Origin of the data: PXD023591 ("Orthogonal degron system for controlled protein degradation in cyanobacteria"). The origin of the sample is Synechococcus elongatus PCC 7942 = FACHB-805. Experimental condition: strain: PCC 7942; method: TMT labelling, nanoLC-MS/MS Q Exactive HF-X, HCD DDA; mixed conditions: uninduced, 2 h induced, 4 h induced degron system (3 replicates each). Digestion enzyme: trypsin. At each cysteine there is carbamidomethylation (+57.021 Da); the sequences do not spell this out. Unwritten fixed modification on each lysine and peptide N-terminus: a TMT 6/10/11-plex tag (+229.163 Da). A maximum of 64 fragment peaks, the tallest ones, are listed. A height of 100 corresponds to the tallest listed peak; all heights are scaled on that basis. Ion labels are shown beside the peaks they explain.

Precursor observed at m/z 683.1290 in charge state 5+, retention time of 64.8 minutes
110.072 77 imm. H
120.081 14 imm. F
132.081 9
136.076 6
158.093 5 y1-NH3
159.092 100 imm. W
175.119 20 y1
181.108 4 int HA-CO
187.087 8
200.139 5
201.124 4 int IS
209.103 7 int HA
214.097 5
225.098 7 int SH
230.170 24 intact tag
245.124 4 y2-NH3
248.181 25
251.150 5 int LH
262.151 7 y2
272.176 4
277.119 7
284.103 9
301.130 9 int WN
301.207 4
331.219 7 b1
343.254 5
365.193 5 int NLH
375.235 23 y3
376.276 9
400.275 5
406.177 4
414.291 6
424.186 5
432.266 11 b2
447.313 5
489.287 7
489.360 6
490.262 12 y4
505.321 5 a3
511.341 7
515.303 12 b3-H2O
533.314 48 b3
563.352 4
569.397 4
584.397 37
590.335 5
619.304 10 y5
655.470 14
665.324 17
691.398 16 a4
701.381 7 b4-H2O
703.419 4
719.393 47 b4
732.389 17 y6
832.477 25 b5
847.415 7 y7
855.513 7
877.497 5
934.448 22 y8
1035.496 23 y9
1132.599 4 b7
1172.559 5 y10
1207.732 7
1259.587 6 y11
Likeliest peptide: TTTWIWNLHANAHDFDSHTSDLEDISR
Estimated confidence: 99%
Other contenders: none
Chemical formula: C147[13C]4H220N41[15N]O49 | Calculated monoisotopic mass: 3410.6119 Da | Intensity explained: 71% | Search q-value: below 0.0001 | Species: Synechococcus elongatus | Measured neutral mass: 3410.609 Da